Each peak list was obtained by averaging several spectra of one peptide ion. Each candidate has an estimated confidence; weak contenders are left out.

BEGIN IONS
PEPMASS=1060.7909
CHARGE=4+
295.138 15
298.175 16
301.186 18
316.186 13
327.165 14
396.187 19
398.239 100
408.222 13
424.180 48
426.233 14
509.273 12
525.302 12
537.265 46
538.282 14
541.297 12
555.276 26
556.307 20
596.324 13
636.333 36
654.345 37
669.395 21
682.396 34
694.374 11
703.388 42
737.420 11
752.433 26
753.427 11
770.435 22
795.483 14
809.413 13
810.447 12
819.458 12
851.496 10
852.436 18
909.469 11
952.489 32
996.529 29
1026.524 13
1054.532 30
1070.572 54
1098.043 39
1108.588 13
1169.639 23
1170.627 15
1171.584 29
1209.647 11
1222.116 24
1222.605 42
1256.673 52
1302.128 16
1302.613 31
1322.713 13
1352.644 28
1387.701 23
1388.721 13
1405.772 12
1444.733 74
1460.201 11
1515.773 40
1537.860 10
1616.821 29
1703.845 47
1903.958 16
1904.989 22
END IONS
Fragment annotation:
y3	301.186
y9	1070.572
y10	1169.639
y11	1256.673
y12	1387.701
y13	1444.733
y14	1515.773
y15	1616.821
y16	1703.845
y16++	852.436
y18	1903.958
y18++	952.489
y20++	1054.532
y21++	1098.043
y22++	1171.584
y23++	1222.116
y24++	1302.128
y25++	1352.644
b6	555.276
b7	654.345
b11	1108.588
b12	1209.647
b13	1322.713
b16++	819.458
y8-NH3	996.529
b5-H2O	424.180
b6-H2O	537.265
b7-H2O	636.333
b12-H2O++	596.324
b14-H2O	1405.772
b14-H2O++	703.388
b16-H2O++	810.447
int(TLT-H2O)	298.175
int(TLT)	316.186
int(PTQ)	327.165
int(QP(ox)PG)	396.187
int(PTQTL)	541.297
y10 isotope	1170.627
y23++ isotope	1222.605
y24++ isotope	1302.613
y12 isotope	1388.721
y18 isotope	1904.989
Possible peptides: {"ESGPALVKPTQTLTLTC(cam)TFSGFSLSTAGMSVGW(ox)IRQP(ox)PGK": "60%", "ESGPALVKPTQTLTLTC(cam)TFSGFSLSTAGM(ox)SVGW(ox)IRQPPGK": "20%", "ESGPALVKPTQTLTLTC(cam)TFSGFSLSTAGMSVGWIRQP(ox)P(ox)GK": "10%", "ESGPALVKPTQTLTLTC(cam)TFSGFSLSTAGMSVGW(ox)IRQPP(ox)GK": "5%"}
The doubt is over which residue is modified.

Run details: Fragmented by HCD.